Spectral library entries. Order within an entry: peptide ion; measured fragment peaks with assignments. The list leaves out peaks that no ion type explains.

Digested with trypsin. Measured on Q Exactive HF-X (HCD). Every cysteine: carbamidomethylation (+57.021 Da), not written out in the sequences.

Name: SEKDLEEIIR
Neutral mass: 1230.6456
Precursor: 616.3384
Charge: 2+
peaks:
peak 1015.591 / 332 = y8
peak 887.495 / 999 = y7
peak 772.467 / 460 = y6
peak 659.382 / 340 = y5
peak 530.337 / 225 = y4
peak 508.300 / 786 = y8^2
peak 499.788 / 138 = y8-NH3^2
peak 460.209 / 243 = b4
peak 401.292 / 101 = y3
peak 288.206 / 99 = y2
peak 217.084 / 182 = b2
peak 189.090 / 311 = a2
peak 175.121 / 432 = y1
peak 102.057 / 123 = immonium E
Posterior probability: 0.99

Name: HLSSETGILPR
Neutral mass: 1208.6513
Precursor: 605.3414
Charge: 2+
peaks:
peak 1072.615 / 312 = y10
peak 959.528 / 999 = y9
peak 941.519 / 52 = y9-H2O
peak 872.496 / 121 = y8
peak 656.419 / 96 = y6
peak 596.337 / 183 = precursor-H2O^2
peak 555.367 / 45 = y5
peak 385.260 / 38 = y3
peak 338.187 / 47 = b3
peak 272.175 / 60 = y2
peak 255.149 / 48 = y2-NH3
peak 251.154 / 847 = b2
peak 223.158 / 659 = a2
peak 175.121 / 79 = y1
peak 110.073 / 567 = immonium H
peak 102.057 / 113 = immonium E
Posterior probability: 0.99

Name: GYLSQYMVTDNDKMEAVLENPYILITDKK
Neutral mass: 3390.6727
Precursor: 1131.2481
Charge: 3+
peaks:
peak 1545.896 / 118 = y13
peak 1529.774 / 161 = y26^2
peak 1477.732 / 96 = y25-NH3^2
peak 1446.844 / 410 = y12
peak 1422.223 / 345 = y24^2
peak 1340.701 / 385 = y23^2
peak 1333.751 / 508 = y11
peak 1275.171 / 291 = y22^2
peak 1266.660 / 105 = y22-NH3^2
peak 1225.652 / 357 = y21^2
peak 1204.714 / 565 = y10
peak 1117.596 / 169 = y19^2
peak 1090.667 / 999 = y9
peak 993.601 / 104 = y8
peak 942.447 / 185 = b8
peak 924.423 / 188 = b8-H2O
peak 923.925 / 127 = b16^2
peak 843.366 / 142 = b7
peak 830.544 / 166 = y7
peak 723.926 / 113 = y12^2
peak 717.460 / 376 = y6
peak 712.342 / 233 = b6
peak 695.318 / 130 = b6-NH3
peak 694.329 / 119 = b6-H2O
peak 604.372 / 261 = y5
peak 602.862 / 172 = y10^2
peak 549.279 / 168 = b5
peak 545.836 / 141 = y9^2
peak 531.263 / 120 = b5-H2O
peak 491.290 / 484 = y4
peak 421.214 / 305 = b4
peak 403.205 / 123 = b4-H2O
peak 390.240 / 120 = y3
peak 379.164 / 151 = int. SQY
peak 357.181 / 113 = int. LEN
peak 334.180 / 580 = b3
peak 329.186 / 152 = int. LSQ
peak 275.211 / 470 = y2
peak 243.136 / 97 = int. LE
peak 221.095 / 755 = b2
peak 216.101 / 169 = int. SQ
peak 201.127 / 176 = int. LS
peak 193.100 / 483 = a2
peak 147.115 / 163 = y1
peak 136.078 / 338 = immonium Y
peak 129.104 / 283 = y1-H2O
Posterior probability: 0.99